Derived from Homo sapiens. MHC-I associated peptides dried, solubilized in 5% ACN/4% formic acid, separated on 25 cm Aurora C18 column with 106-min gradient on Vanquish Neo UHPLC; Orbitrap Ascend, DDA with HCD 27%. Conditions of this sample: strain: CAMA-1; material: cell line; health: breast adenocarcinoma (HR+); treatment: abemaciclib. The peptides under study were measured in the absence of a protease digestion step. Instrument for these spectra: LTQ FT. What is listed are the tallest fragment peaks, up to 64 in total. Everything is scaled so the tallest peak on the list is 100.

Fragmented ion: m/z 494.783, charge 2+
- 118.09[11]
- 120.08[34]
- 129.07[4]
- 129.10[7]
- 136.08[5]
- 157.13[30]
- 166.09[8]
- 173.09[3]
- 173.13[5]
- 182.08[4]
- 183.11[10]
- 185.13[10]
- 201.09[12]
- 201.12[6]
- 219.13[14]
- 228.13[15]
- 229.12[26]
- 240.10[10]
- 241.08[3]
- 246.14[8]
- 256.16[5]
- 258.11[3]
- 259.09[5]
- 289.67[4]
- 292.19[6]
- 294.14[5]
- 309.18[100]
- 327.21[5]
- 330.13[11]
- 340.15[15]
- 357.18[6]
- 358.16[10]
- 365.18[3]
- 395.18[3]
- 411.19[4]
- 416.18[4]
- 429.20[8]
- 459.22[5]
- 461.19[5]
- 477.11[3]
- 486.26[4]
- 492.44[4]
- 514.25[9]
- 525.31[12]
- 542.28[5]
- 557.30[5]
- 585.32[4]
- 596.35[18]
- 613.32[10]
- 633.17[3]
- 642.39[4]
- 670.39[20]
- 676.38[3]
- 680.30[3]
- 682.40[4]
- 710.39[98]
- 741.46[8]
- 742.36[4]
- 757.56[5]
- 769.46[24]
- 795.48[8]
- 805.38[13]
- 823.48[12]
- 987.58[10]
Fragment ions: 120.08 = imm F, 166.09 = y1+, 289.67 = b6-H2O++, 327.21 = b3+, 525.31 = b5+, 596.35 = b6+, 682.40 = a7+, 710.39 = b7+, 795.48 = a8+, 823.48 = b8+
Best match: RVAPTANIF
Reliability: fairly confident, 95%
Mods: none; Molecular formula: C45H73N13O12; Calculated mass: 987.5502 Da; Organism: Homo sapiens; Order taken from the database: R1-A3, P4-T5